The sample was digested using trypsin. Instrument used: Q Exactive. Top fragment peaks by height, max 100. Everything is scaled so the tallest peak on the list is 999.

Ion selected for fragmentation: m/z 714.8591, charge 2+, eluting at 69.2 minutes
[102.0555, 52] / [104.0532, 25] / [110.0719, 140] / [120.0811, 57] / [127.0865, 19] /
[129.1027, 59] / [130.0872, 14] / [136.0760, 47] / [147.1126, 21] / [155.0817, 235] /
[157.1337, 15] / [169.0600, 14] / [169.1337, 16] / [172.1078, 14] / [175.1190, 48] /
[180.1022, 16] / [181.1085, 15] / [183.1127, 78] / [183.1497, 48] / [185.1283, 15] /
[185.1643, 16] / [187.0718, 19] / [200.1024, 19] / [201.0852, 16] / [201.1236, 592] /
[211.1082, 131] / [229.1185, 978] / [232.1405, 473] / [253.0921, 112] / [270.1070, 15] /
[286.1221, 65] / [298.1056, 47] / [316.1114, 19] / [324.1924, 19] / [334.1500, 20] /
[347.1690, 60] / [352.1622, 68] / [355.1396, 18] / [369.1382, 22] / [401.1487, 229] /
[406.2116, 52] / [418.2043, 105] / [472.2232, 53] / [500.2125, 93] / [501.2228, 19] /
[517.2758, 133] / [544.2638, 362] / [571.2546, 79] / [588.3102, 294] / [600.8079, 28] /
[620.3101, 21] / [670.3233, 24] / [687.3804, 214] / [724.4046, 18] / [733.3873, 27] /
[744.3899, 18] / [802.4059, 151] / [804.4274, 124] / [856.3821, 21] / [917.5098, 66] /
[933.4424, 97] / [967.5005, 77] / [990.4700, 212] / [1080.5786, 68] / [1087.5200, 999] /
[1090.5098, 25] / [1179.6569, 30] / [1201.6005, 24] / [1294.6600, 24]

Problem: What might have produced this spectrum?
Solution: EVIPGMDVAVADGR [99%]

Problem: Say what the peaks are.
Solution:
175.12	y1 +R
232.14	y2 +G
347.17	y3 +D
418.20	y4 +A
517.28	y5 +V
588.31	y6 +A
687.38	y7 +V
802.41	y8 +D
933.44	y9 +M
990.47	y10 +G
1087.52	y11 +P
544.26	y11 2+
600.81	y12 2+ +I
229.12	b2 +EV
211.11	b2-H2O
324.19	b3-H2O
102.06	a1
201.12	a2
127.09	internal PG-CO
155.08	internal PG
187.07	internal AD
286.12	internal PGM
401.15	internal PGMD
571.25	internal PGMDVA
104.05	M immonium